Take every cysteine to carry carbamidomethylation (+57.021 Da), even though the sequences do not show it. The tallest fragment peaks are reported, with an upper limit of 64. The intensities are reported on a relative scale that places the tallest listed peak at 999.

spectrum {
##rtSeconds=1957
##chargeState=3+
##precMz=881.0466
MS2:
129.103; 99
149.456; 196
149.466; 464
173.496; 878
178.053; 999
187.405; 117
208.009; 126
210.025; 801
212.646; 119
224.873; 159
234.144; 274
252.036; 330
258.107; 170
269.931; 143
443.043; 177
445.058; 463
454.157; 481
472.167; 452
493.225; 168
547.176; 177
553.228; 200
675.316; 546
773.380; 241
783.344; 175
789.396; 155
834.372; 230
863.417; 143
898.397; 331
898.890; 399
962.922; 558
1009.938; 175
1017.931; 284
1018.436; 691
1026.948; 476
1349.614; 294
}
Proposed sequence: ESGDTVQEETSEPNSEKSDVSGDSK, good, 90%
Mods: none
Explained intensity: 41%
Cleavages seen: 7 of 24
Protein: p21-activated protein kinase-interacting protein 1 (Pak1ip1, Q9DCE5)
Position in protein: 330-354
Species: Mus musculus
Residues the ladder does not order: E1-V6, E9-T10, S11-E12, P13-V20, S21-D23, S24-K25
Peaks accounted for: 129.10 = y1-H2O; 234.14 = y2; 472.17 = b5-H2O; 493.23 = y5; 675.32 = y13 2+; 783.34 = y15 2+; 898.40 = y17 2+; 898.89 = y17 2+ isotope; 962.92 = y18 2+; 1017.93 = y19-H2O 2+; 1018.44 = y19-NH3 2+; 1026.95 = y19 2+; 1349.61 = y13

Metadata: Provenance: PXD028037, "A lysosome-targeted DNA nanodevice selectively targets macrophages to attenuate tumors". Sample from Mus musculus. Proteolytic enzyme: trypsin. Acquisition details: instrument Orbitrap Fusion Lumos, fragmentation HCD.